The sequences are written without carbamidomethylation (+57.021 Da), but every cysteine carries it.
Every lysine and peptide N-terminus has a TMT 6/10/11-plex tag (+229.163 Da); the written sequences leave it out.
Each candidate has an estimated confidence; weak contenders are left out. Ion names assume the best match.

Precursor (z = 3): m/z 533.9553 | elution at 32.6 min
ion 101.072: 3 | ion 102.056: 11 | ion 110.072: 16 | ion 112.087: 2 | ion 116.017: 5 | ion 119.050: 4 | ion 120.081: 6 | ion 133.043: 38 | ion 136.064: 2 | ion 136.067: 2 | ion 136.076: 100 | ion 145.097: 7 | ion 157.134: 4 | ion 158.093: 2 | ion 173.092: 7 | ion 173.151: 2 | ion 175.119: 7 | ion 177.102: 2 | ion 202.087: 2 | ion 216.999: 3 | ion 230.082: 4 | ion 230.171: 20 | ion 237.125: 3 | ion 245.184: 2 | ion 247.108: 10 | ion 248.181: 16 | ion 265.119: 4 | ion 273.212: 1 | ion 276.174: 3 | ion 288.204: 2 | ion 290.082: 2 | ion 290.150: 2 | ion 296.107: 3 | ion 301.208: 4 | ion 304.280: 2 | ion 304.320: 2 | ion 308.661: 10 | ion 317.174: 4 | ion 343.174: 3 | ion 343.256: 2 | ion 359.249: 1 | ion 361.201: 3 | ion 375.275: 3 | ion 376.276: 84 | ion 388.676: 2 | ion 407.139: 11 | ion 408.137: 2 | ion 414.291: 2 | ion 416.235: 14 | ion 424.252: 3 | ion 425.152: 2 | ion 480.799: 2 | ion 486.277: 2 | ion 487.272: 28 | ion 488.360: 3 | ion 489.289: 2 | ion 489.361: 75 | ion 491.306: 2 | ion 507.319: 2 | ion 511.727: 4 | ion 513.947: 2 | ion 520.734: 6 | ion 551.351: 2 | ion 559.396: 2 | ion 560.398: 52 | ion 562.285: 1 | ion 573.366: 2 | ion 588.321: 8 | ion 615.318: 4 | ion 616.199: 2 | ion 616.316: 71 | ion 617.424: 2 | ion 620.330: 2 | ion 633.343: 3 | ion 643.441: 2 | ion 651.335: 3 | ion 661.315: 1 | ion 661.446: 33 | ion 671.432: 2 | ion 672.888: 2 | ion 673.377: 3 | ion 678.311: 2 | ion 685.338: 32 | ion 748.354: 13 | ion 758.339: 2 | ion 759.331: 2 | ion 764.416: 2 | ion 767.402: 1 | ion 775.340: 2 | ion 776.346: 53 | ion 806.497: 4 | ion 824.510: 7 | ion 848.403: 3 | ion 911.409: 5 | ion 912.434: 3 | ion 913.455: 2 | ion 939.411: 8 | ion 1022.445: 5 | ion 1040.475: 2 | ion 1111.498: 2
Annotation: 376.276 = y(1) +K; 489.361 = y(2) +L; 245.184 = y(2)(2+); 560.398 = y(3) +A; 661.446 = y(4) +T; 824.510 = y(5) +Y; 301.208 = b(1) +A; 416.235 = b(2) +D; 487.272 = b(3) +A; 616.316 = b(4) +E; 776.346 = b(5) +C; 939.411 = b(6) +Y; 1111.498 = b(8) +TA; 359.249 = y(1)-17; 643.441 = y(4)-18; 806.497 = y(5)-18; 758.339 = b(5)-18; 1022.445 = b(7)-18; 273.212 = a(1); 588.321 = a(4); 748.354 = a(5); 911.409 = a(6); 145.097 = int. TA-28; 173.092 = int. TA; 237.125 = int. YT-28; 247.108 = int. YT-18; 265.119 = int. YT; 290.082 = int. EC; 407.139 = int. CYT-18; 425.152 = int. CYT; 102.056 = imm. E; 133.043 = imm. C(cam); 136.076 = imm. Y; 230.171 = whole tag
Sequence: ADAECYTALK
Probability: 99%
Calculated mass: 1598.8380 Da | Error: +3.8 ppm | Share of listed intensity explained: 75% | Bonds covered: 9 of 9 | From protein: Erlin-2 (Erlin2, B5DEH2) | Taxon: Rattus norvegicus | Observed mass: 1598.844 Da

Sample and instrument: This sample is of Rattus norvegicus origin. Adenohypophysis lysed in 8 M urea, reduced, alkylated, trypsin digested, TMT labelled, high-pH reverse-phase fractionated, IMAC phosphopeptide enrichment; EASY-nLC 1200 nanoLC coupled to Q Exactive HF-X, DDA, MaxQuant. The sample: material: adenohypophysis; multiplexed conditions: negative control and GnRH (gonadorelin) treated. The enzyme used for digestion was trypsin. The data were collected using HCD fragmentation.